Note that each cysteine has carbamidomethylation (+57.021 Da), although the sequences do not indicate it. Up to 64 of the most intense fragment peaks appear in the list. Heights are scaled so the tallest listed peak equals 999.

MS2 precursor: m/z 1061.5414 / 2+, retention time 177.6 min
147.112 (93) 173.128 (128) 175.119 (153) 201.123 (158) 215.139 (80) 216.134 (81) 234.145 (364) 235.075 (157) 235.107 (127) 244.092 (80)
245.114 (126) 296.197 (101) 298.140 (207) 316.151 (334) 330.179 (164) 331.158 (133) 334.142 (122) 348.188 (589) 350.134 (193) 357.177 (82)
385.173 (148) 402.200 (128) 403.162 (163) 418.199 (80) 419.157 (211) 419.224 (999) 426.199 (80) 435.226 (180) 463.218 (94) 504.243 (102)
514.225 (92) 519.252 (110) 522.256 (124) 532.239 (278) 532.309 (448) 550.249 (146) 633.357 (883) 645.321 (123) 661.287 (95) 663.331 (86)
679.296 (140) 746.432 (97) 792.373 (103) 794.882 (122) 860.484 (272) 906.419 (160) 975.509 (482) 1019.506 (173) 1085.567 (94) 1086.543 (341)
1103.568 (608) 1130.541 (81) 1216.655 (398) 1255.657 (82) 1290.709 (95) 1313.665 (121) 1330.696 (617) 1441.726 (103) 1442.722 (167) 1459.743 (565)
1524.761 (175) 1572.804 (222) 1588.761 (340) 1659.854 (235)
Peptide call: ISDFSLENLQKNVTLANSE
Confidence in the match: firm
PTMs: none
Calculated mass: 2121.0590 Da
Error: +4.4 ppm
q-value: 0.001
Matched peaks: a2 = 173.128; b2 = 201.123; int. TL = 215.139; int. FS = 235.107; int. EN = 244.092; b3-H2O = 298.140; b3 = 316.151; int. SDF = 350.134; int. LEN = 357.177; a4 = 435.226; b4 = 463.218; a5 = 522.256; b5-H2O = 532.239; b5 = 550.249; b6-H2O = 645.321; b6 = 663.331; b7 = 792.373; b8 = 906.419; y9 = 975.509; b9 = 1019.506; y10-H2O = 1085.567; y10-NH3 = 1086.543; y10 = 1103.568; b10-NH3 = 1130.541; y11 = 1216.655; y12-NH3 = 1313.665; y12 = 1330.696; y13-H2O = 1441.726; y13-NH3 = 1442.722; y13 = 1459.743; y14 = 1572.804; y15 = 1659.854

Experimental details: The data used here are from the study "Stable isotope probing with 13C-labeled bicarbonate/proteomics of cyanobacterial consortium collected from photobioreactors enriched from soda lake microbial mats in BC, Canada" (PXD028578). The sample is from Phormidium sp. OSCR. Digestion protease: trypsin. Precursors were fragmented using HCD; instrument: Q Exactive.